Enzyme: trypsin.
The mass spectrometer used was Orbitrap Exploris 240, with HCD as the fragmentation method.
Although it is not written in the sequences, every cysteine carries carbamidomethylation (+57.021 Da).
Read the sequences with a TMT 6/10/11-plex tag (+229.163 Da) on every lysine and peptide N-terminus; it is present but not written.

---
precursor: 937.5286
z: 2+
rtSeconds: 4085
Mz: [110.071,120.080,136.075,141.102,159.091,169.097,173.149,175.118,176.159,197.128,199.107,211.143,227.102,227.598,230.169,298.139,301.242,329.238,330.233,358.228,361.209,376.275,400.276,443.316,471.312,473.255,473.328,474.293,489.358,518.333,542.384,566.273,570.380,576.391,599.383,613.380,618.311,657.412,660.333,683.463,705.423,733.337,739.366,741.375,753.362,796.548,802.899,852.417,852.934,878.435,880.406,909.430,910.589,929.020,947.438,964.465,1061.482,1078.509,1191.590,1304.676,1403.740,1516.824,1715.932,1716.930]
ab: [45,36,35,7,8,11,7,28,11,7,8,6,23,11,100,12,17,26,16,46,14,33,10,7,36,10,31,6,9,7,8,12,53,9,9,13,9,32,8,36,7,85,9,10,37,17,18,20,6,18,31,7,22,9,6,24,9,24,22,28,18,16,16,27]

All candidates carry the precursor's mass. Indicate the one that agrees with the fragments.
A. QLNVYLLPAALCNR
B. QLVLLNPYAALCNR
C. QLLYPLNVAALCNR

Answer B: QLVLLNPYAALCNR. Count the b and y ions that match: 5 for A, 13 for B and 5 for C.

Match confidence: 99%
Interpreted peaks: 175.118 y1; 964.465 y8; 1078.509 y9; 1191.590 y10; 1304.676 y11; 1403.740 y12; 1516.824 y13; 358.228 b1; 471.312 b2; 570.380 b3; 683.463 b4; 796.548 b5; 910.589 b6; 947.438 y8-NH3; 1061.482 y9-NH3; 330.233 a1; 443.316 a2; 542.384 a3; 929.020 parent-NH3^2+; 136.075 Y immonium; 230.169 cleaved tag